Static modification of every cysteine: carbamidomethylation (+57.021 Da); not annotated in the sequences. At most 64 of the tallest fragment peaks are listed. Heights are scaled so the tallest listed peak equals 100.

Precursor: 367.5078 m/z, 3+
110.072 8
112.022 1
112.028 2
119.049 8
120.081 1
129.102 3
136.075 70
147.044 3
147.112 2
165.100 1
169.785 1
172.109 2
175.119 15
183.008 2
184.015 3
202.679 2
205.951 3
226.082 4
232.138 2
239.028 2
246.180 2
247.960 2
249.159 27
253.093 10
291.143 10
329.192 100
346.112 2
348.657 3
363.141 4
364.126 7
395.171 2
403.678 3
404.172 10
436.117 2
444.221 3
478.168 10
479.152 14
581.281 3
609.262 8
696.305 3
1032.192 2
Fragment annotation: [(175.119, "y1"), (232.138, "y2"), (329.192, "y3"), (165.100, "y3++"), (444.221, "y4"), (581.281, "y5"), (291.143, "y5++"), (696.305, "y6"), (348.657, "y6++"), (403.678, "y7-H2O++"), (404.172, "y7-NH3++"), (249.159, "a2"), (253.093, "internal DH"), (110.072, "Imm-H"), (136.075, "Imm-Y")]
Ranked matches:
  YLQDHDPGR: 99%
PTMs: none | Molecular formula: C47H69N15O16 | Monoisotopic mass: 1099.5047 Da | Precursor error: -2.8 ppm | Intensity explained: 74% | Cleavages seen: 6 of 8 | Source protein: N-acetyllactosaminide beta-1,3-N-acetylglucosaminyltransferase 3 (B3GNT3, Q9Y2A9) | Protein positions: 223-231 | Protein's organism: Homo sapiens | Measured neutral mass: 1099.502 Da

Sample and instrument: Sample species: Homo sapiens. Fragmentation method: HCD.